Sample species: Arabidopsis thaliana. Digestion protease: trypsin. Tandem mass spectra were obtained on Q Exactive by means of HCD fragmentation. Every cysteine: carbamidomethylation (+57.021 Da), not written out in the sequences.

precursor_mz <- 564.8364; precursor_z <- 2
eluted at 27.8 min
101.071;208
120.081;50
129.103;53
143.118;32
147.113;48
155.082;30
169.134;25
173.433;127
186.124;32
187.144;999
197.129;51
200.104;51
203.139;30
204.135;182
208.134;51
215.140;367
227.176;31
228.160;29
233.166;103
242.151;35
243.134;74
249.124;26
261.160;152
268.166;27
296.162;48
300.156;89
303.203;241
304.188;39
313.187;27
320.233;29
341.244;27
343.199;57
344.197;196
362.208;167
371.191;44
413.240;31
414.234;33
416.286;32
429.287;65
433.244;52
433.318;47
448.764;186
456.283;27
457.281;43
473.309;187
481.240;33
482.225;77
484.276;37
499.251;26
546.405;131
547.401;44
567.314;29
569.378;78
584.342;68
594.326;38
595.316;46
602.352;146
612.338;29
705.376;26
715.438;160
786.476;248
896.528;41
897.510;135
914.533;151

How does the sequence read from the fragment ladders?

For the precursor at m/z 564.8364 in charge state 2+, the neutral mass is 1127.658 Da.

Start at 19.018 (water plus a proton) and follow the y series from the C-terminus:
y1 147.113: +128.095 = K
y2 204.135: +57.022 = G
y3 303.203: +99.068 = V
y4 416.286: +113.083 = L/I
y5 473.309: +57.023 = G
y6 602.352: +129.043 = E
y7 715.438: +113.086 = L/I
y8 786.476: +71.038 = A
y9 914.533: +128.057 = Q
Step from the last y ion to MH+: 214.13 = a mass that would fit L/I + T

b ladder, read from the N-terminal end, beginning with a proton (1.007):
b2 215.140: +214.133 = a mass that would fit L/I + T
b3 343.199: +128.059 = Q
b4 414.234: +71.035 = A

Partial sequence: <214.133>QALEGLVGK. Leu and Ile weigh the same, so both are written L.

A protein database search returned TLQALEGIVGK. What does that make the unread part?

214.133 = TL (calculated 214.132)
Calculated mass 1127.655 Da; observed 1127.658 Da.

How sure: high
Peaks accounted for: 101.071 imm Q | 129.103 y1-H2O | 147.113 y1 | 186.124 y2-H2O | 187.144 a2 | 197.129 b2-H2O | 200.104 QA internal | 204.135 y2 | 215.140 b2 | 242.151 LQ internal | 243.134 LE internal | 300.156 LEG internal | 303.203 y3 | 313.187 LQA internal | 343.199 b3 | 371.191 ALEG internal | 413.240 LEGI internal | 414.234 b4 | 416.286 y4 | 448.764 y9-H2O++ | 456.283 y5-NH3 | 473.309 y5 | 584.342 y6-H2O | 602.352 y6 | 715.438 y7 | 786.476 y8 | 896.528 y9-H2O | 897.510 y9-NH3 | 914.533 y9